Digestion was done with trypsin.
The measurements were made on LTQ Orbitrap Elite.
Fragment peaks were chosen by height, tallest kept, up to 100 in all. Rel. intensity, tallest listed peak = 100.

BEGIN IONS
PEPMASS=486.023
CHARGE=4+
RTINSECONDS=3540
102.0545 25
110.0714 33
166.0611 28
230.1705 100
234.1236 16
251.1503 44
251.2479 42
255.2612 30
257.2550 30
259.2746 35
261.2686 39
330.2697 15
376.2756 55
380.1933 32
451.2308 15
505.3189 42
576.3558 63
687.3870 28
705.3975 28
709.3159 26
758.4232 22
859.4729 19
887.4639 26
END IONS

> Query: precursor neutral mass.
From (m/z − 1.00728) × 4 we get 1940.063 Da.

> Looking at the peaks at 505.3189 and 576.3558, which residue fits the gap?
It works out to 71.0369, which fits alanine (A) (residue mass 71.0371).

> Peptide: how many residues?
Peptide length = 13 residues.

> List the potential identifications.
{"IHEAEEAK[TMT6plex]VEAEK[TMT6plex]": "99%"}

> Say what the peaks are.
  230.1705 intact tag
  576.3558 y(3)+
  376.2756 y(1)+
  251.1503 b(2)+
  505.3189 y(2)+
  110.0714 immonium H
  380.1933 b(3)+
  705.3975 y(4)+
  687.3870 y(4)-H2O+
  709.3159 b(6)+
  102.0545 immonium E
  451.2308 b(4)+

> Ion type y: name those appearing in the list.
y1, y2, y3 and y4.

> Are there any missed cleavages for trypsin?
1 missed, following K8.